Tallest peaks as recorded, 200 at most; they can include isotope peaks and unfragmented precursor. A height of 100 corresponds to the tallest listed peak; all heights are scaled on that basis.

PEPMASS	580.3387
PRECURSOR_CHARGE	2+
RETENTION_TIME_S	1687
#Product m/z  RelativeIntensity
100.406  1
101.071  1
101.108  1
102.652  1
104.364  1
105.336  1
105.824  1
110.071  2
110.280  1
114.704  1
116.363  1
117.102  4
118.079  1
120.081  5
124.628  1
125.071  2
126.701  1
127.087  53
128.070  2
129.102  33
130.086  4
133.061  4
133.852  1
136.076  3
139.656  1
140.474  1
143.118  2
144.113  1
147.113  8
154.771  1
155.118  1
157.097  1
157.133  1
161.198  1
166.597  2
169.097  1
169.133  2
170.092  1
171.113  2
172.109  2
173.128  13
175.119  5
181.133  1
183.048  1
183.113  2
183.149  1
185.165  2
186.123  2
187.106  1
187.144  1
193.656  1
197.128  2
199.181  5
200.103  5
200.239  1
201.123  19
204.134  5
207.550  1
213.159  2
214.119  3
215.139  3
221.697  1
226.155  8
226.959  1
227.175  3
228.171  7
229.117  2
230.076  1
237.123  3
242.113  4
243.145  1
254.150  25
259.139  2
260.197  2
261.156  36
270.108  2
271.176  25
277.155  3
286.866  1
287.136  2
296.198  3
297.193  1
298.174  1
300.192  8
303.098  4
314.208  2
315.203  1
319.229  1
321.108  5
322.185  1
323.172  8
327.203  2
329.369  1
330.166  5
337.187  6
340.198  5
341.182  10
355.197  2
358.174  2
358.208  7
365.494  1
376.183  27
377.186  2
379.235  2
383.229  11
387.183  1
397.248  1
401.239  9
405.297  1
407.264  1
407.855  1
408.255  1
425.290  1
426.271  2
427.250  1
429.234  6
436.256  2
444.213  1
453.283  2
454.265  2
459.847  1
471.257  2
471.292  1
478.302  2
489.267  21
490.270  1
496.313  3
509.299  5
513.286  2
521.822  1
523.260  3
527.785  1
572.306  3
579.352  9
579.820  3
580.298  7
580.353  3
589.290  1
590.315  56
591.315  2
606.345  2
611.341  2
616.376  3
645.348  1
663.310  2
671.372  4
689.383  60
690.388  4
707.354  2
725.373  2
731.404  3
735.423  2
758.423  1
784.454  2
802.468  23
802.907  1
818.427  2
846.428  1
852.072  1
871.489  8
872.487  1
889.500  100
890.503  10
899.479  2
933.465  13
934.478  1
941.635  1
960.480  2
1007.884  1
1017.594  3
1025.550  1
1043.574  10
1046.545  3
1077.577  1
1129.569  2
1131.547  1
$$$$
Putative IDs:
  [Carbamyl]-VKSIVTLDGGK, confident
Molecular formula: C50H90N14O17 | Theoretical neutral mass: 1158.6608 Da | Precursor error: +1.7 ppm | Intensity explained: 64% | From protein: Fatty acid-binding protein, heart (FABP3, P05413) | Species: Homo sapiens | Precursor neutral mass: 1158.663 Da | Order not shown by the fragments: none
Fragment matches: imm(K) 101.108 | y1-H2O 129.102 | y1-NH3 130.086 | y1 147.113 | int. SI-CO 173.128 | int. SI-H2O 183.113 | int. IV-CO 185.165 | y2-H2O 186.123 | y2-NH3 187.106 | int. TL-CO 187.144 | int. TL-H2O 197.128 | int. SI 201.123 | y2 204.134 | int. IV 213.159 | int. TL 215.139 | int. LD 229.117 | int. DGG 230.076 | y3-H2O 243.145 | b2-NH3 254.150 | y3 261.156 | b2 271.176 | int. IVT-H2O 296.198 | int. SIV 300.192 | int. IVT 314.208 | b6-H2O^2 327.203 | int. TLD 330.166 | b3-H2O 340.198 | b3-NH3 341.182 | y4-H2O 358.174 | b3 358.208 | y4 376.183 | y4 13C 377.186 | int. SIVT 401.239 | int. VTLD 429.234 | b4-H2O 453.283 | b4-NH3 454.265 | y5-H2O 471.257 | b4 471.292 | y5 489.267 | y5 13C 490.270 | y10^2 509.299 | y6-H2O 572.306 | y6 590.315 | y6 13C 591.315 | y7-H2O 671.372 | y7 689.383 | y7 13C 690.388 | y8-H2O 784.454 | y8 802.468 | y9-H2O 871.489 | y9-H2O 13C 872.487 | y9 889.500 | y9 13C 890.503 | y10 1017.594

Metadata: The sample comes from Homo sapiens. The digesting enzyme was trypsin. Fragmentation mode: HCD.